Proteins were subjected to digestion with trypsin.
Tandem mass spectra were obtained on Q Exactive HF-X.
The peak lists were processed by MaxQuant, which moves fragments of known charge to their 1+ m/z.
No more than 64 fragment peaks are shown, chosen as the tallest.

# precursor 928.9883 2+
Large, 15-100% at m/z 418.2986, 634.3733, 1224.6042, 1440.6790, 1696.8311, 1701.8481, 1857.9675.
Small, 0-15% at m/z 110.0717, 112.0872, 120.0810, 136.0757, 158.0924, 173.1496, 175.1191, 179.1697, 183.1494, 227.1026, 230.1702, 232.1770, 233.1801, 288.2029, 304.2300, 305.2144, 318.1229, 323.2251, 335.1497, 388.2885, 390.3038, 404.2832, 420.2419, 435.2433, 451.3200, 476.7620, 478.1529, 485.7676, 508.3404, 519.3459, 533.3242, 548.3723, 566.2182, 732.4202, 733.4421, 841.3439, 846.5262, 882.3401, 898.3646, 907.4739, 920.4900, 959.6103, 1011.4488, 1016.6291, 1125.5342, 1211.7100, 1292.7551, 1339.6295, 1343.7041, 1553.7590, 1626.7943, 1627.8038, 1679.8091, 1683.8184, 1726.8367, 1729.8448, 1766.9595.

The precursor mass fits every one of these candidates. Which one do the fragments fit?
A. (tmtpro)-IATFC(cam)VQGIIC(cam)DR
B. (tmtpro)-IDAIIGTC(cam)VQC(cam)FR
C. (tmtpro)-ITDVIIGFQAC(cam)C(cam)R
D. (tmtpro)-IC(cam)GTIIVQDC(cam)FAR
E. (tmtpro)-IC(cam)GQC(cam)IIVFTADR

The answer is C, (tmtpro)-ITDVIIGFQAC(cam)C(cam)R.

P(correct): 99%
Identified fragments:
imm R-NH3	112.0872
imm F	120.0810
y1-NH3	158.0924
y1	175.1191
intact tag	305.2144
y2-NH3	318.1229
y2	335.1497
a1	390.3038
b1	418.2986
y3-NH3	478.1529
b2	519.3459
y4	566.2182
b3	634.3733
b4	733.4421
y6	841.3439
b5	846.5262
y7	898.3646
b6	959.6103
y8	1011.4488
b7	1016.6291